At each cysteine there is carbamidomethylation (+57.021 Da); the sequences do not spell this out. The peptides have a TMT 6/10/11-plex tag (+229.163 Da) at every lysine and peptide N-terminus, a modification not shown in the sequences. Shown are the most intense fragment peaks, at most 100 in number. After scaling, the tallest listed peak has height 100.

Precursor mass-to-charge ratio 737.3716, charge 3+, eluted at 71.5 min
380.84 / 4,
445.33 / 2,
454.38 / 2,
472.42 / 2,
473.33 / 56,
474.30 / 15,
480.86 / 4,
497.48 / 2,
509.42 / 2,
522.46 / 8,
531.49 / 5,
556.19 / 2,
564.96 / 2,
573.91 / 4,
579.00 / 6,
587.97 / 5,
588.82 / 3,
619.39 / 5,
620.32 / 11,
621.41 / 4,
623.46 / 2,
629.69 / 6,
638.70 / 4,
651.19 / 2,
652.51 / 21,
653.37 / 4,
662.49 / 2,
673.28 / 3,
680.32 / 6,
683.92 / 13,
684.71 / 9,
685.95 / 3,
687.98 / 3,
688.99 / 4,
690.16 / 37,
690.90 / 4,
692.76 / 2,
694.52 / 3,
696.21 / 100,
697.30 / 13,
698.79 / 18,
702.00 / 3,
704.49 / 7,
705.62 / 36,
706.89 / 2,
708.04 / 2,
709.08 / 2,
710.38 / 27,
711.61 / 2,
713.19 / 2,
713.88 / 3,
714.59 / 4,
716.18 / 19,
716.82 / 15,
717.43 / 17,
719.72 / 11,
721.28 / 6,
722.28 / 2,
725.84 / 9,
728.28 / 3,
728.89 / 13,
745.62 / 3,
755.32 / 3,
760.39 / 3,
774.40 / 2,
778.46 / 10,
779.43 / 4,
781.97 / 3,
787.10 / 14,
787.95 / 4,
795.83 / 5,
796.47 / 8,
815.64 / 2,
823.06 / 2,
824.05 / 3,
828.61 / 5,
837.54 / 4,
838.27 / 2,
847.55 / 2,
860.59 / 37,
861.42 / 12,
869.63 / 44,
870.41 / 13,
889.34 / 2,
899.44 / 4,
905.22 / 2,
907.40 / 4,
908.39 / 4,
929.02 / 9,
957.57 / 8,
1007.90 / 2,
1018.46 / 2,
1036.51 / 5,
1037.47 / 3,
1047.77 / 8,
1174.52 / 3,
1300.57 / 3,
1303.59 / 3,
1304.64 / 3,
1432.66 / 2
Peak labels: {"y2 +PK": 473.33, "y3 +M(ox)": 620.32, "y4 +T": 721.28, "y5 +G": 778.46, "y6 +E": 907.40, "y7 +E": 1036.51, "b4": 774.40, "b8": 1174.52, "b8 2+": 587.97, "b9 +E": 1303.59, "b9 2+": 652.51, "b10 +E": 1432.66, "b10 2+": 716.82, "b13 2+ +GTM(ox)": 869.63, "y5-H2O": 760.39, "b12-H2O 2+": 787.10, "y3 M+1": 621.41, "y4 M+1": 722.28, "y5 M+1": 779.43, "y7 M+1": 1037.47, "b9 M+1": 1304.64}
Peptide candidates:
1) LMHM(diox)ADTIEEGTM(ox)PK (prob. 0.80)
2) LM(diox)HMADTIEEGTM(ox)PK (prob. 0.10)
The peaks do not settle the modification site.
Source protein: Guanine nucleotide-binding protein G(t) subunit alpha-1 (Gnat1, P20612)
Residues: 103-117
Organism: Mus musculus

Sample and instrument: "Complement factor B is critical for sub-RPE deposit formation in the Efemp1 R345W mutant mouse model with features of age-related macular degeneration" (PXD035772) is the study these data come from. Biological source: Mus musculus. The digest was prepared with trypsin. Fragment spectra were generated by CID and measured on Orbitrap Fusion Lumos. Expect fragment mass errors of up to 0.5 m/z.